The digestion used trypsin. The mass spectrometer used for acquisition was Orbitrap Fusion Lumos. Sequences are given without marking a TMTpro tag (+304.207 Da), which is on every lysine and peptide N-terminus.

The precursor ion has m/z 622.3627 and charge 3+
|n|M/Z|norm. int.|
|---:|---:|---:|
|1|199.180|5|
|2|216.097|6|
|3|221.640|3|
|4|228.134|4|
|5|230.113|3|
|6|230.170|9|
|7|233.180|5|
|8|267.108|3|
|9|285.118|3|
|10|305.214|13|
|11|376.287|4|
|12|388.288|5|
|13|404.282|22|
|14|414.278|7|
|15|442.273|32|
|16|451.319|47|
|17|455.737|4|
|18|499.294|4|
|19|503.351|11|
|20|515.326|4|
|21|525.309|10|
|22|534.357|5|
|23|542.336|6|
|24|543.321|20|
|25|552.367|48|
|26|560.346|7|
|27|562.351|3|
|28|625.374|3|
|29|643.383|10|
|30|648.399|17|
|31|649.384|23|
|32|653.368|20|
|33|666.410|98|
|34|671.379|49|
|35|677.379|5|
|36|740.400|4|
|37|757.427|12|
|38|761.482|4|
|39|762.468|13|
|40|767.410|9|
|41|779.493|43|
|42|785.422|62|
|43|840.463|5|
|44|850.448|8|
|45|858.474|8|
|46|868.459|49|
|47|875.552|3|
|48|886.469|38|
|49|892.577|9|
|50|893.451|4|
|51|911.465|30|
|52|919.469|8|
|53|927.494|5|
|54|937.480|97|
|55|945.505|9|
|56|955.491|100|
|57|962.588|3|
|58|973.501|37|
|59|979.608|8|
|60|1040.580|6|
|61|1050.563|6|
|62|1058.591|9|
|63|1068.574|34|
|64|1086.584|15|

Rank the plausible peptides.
{"HTQNTSLINTK": "firm, 99%"}

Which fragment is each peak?
955.491 (b6-18); 666.410 (y3); 785.422 (b4); 671.379 (b3); 868.459 (b5-18); 552.367 (y2); 451.319 (y1); 779.493 (y4); 886.469 (b5); 973.501 (b6); 1068.574 (b7-18); 442.273 (b1); 649.384 (y3-17); 653.368 (b3-18); 543.321 (b2); 648.399 (y3-18); 1086.584 (b7); 762.468 (y4-17); 305.214 (intact tag); 757.427 (a4); 525.309 (b2-18); 643.383 (a3); 1058.591 (a7); 945.505 (a6); 767.410 (b4-18); 892.577 (y5); 858.474 (a5); 979.608 (y6); 414.278 (a1); 216.097 (internal NT); 534.357 (y2-18); 761.482 (y4-18); 515.326 (a2); 228.134 (internal IN); 221.640 (b1^2); 230.113 (internal TQ); 962.588 (y6-17); 875.552 (y5-17)

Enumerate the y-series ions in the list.
y1, y2, y3, y4, y5 and y6.

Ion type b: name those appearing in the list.
b1, b2, b3, b4, b5, b6 and b7.

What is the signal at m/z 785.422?
Identity of m/z 785.422: b4 - the first 4 residues (HTQN), charge 1+.